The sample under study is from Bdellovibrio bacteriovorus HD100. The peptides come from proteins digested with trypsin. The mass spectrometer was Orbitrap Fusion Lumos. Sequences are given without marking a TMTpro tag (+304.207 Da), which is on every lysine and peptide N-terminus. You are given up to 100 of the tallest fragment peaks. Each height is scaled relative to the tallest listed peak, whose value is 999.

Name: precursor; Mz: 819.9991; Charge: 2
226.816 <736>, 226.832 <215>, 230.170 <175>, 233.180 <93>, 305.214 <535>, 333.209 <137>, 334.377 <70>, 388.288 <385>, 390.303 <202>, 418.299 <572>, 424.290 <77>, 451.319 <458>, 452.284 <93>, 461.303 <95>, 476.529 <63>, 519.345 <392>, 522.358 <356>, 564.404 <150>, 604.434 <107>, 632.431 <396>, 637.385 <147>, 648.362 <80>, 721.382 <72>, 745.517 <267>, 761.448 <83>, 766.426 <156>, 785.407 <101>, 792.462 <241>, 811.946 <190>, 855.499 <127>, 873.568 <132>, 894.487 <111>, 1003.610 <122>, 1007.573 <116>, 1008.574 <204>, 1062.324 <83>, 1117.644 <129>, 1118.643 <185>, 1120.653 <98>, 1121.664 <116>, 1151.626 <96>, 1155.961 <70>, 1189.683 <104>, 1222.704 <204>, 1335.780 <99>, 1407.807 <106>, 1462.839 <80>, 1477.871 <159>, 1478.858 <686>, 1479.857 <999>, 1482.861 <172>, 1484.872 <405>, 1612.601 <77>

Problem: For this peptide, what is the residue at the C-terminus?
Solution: Lysine (K).

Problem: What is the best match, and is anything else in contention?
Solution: LTLLQEDAK
Certainty: 0.99

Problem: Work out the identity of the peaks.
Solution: cleaved tag (305.214), a1 (390.303), b1 (418.299), y1 (451.319), b2 (519.345), y2 (522.358), a3 (604.434), b3 (632.431), y3 (637.385), b4 (745.517), y4 (766.426), b5 (873.568), y5 (894.487), y6 (1007.573), b7 (1117.644), y7 (1120.653), y7 iso1 (1121.664)

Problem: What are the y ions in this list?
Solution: y1, y2, y3, y4, y5, y6 and y7.